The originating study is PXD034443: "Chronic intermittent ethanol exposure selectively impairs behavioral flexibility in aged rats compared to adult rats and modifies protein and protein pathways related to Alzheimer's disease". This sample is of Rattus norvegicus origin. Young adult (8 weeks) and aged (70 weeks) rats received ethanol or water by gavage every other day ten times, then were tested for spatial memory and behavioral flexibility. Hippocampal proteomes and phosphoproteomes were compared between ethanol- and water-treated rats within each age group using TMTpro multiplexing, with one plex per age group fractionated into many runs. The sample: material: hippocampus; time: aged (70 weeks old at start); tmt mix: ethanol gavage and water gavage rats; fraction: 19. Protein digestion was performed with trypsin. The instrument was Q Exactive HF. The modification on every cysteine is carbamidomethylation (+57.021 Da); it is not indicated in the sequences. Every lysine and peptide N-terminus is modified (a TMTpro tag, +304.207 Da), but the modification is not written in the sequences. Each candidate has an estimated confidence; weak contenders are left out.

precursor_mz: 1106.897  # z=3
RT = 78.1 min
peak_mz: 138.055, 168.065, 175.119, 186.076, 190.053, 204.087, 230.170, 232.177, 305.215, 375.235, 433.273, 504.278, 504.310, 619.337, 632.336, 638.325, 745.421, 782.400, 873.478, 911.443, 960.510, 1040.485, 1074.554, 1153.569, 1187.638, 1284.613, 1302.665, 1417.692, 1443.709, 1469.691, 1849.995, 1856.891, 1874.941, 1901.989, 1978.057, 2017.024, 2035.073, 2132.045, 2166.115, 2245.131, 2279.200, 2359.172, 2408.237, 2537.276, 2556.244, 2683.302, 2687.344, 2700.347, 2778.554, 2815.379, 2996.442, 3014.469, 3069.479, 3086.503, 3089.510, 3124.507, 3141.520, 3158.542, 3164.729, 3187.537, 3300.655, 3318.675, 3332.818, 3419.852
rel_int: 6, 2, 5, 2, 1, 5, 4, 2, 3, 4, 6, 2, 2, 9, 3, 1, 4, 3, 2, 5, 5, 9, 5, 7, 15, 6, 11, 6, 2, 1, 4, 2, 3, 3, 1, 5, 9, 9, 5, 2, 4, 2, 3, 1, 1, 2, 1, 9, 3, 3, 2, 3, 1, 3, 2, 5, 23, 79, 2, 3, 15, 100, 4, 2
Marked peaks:
3318.68 → p
1187.64 → y10
1302.67 → y11
619.34 → b3
1040.49 → b6
2035.07 → y15
2700.35 → y20
2132.05 → b13
1153.57 → b7
1284.61 → b8
433.27 → b1
1417.69 → y12
175.12 → y1
960.51 → y8
911.44 → b5
1074.55 → y9
2017.02 → b12
2166.12 → y16
2279.20 → y17
1850.00 → y13
375.24 → y3
745.42 → y6
782.40 → b4
632.34 → y5
3014.47 → b21-NH3
1901.99 → b11
2408.24 → y18
305.22 → cleaved tag
1443.71 → y22++
2359.17 → b15
504.28 → y4
504.31 → b2
873.48 → y7
2245.13 → b14
2683.30 → y20-NH3
1978.06 → y14
2537.28 → y19
1469.69 → b10
2687.34 → b18
2556.24 → b17-H2O
Proposed sequence: QADYEELMGQKDDLNSQLQESLR
Confidence in the match: 99%
Alternatives: none
Calculated mass: 3317.6695 Da; Intensity explained: 62%; Protein: GRIP1-associated protein 1 (Gripap1, Q9JHZ4); Position in protein: 370-392; Organism: Rattus norvegicus; Residues whose order the peaks leave open: S21-L22